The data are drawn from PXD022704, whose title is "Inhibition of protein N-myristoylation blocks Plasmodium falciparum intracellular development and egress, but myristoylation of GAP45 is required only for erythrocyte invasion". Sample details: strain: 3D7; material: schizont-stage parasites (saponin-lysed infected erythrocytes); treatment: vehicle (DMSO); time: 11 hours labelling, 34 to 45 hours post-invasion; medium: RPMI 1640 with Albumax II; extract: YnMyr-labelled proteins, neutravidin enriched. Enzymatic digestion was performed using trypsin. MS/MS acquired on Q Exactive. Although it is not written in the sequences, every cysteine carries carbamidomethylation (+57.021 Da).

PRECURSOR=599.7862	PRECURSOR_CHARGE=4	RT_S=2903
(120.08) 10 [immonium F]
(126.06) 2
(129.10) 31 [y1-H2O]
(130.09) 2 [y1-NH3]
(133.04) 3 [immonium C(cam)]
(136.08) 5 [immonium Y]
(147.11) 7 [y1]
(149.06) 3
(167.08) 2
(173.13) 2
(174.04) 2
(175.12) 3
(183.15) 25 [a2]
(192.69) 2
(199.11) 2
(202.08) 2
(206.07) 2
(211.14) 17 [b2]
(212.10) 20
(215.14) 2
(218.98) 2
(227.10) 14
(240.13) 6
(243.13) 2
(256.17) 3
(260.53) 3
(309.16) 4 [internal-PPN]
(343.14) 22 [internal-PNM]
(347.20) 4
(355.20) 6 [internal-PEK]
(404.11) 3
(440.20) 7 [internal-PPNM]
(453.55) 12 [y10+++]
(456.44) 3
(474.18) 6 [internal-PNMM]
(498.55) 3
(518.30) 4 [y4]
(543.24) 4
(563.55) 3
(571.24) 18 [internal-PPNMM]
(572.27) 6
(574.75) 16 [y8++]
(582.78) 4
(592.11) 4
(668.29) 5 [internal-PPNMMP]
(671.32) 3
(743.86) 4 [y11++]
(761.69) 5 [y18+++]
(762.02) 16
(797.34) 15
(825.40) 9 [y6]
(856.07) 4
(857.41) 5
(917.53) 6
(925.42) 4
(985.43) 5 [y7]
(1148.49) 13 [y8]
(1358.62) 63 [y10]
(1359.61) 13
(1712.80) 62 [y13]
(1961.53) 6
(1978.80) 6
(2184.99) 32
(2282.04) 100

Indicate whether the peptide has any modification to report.
No, nothing to report.

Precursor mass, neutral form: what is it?
Computed: 2395.116 Da. Method: (m/z − 1.00728) × 4.

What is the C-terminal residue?
Lysine, written K.

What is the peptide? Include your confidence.
IPPNMMPEKPIYCFCENKK - confident, 99%

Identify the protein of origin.
Merozoite surface protein P12 (PF12, C6KSX0), residues 124 to 142.

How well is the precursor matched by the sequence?
The computed m/z is 599.7872; the error is therefore -1.7 ppm.

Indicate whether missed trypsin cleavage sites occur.
The enzyme failed to cut after K18, giving a count of 1.

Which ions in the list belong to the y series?
y1, y4, y6, y7, y8, y10, y11, y13 and y18.